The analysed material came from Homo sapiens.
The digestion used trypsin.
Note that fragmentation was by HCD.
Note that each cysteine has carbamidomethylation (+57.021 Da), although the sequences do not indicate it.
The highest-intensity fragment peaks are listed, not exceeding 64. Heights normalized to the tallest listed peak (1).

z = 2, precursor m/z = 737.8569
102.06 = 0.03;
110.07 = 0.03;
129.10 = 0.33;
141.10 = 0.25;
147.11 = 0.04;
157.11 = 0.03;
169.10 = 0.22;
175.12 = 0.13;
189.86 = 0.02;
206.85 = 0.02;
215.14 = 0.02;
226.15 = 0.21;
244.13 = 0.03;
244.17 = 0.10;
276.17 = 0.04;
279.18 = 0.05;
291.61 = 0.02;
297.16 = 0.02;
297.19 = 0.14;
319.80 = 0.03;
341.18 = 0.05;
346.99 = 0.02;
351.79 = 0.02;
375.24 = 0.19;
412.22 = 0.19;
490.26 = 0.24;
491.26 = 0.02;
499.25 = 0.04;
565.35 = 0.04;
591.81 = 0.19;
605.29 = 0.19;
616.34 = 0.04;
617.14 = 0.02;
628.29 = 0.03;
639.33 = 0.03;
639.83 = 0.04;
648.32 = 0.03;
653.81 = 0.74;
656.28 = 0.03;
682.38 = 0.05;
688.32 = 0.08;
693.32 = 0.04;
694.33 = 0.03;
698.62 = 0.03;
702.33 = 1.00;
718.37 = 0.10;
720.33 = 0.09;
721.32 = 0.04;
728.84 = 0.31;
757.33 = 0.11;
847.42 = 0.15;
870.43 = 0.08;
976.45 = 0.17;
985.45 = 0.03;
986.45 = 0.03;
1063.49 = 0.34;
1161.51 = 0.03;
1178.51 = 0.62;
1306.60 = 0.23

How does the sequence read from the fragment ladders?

A neutral mass of 1473.699 Da follows from the precursor at m/z 737.8569 with charge 2+.

y ions read from the C-terminal end; the starting point is water plus a proton (19.018):
y1 175.12: +156.10 = R
y2 276.17: +101.05 = T
y3 375.24: +99.07 = V
y4 490.26: +115.02 = D
y5 605.29: +115.03 = D
y6 718.37: +113.08 = L/I
y7 847.42: +129.05 = E
y8 976.45: +129.03 = E
y9 1063.49: +87.04 = S
y10 1178.51: +115.02 = D
Last y -> MH+ (whole peptide): 296.20 = an unread stretch

The b ladder begins at 1.007 (a proton) and is read from the N-terminus:
b2 169.10: +168.09 = a mass that would fit A + P
b3 297.19: +128.09 = K
b4 412.22: +115.03 = D
b5 499.25: +87.03 = S
b6 628.29: +129.04 = E
b7 757.33: +129.04 = E
b9 985.45: +228.12 = a mass that would fit D + L/I, or E + V

Partial sequence: <168.09>KDSEELDDVTR. Each L may be isoleucine.

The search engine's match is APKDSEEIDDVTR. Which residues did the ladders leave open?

AP weighs 168.090, for the gap of 168.09.
Calculated mass 1473.695 Da; observed 1473.699 Da.

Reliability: firm
Explained peaks: 102.06 [imm(E)]; 141.10 [a2]; 157.11 [y1-H2O]; 169.10 [b2]; 175.12 [y1]; 226.15 [internal-PK]; 244.13 [internal-KD]; 276.17 [y2]; 279.18 [b3-H2O]; 297.19 [b3]; 341.18 [internal-PKD]; 375.24 [y3]; 412.22 [b4]; 490.26 [y4]; 499.25 [b5]; 605.29 [y5]; 628.29 [b6]; 653.81 [y11 2+]; 702.33 [y12 2+]; 718.37 [y6]; 728.84 [parent-H2O 2+]; 757.33 [b7]; 847.42 [y7]; 976.45 [y8]; 985.45 [b9]; 986.45 [b9 isotope]; 1063.49 [y9]; 1178.51 [y10]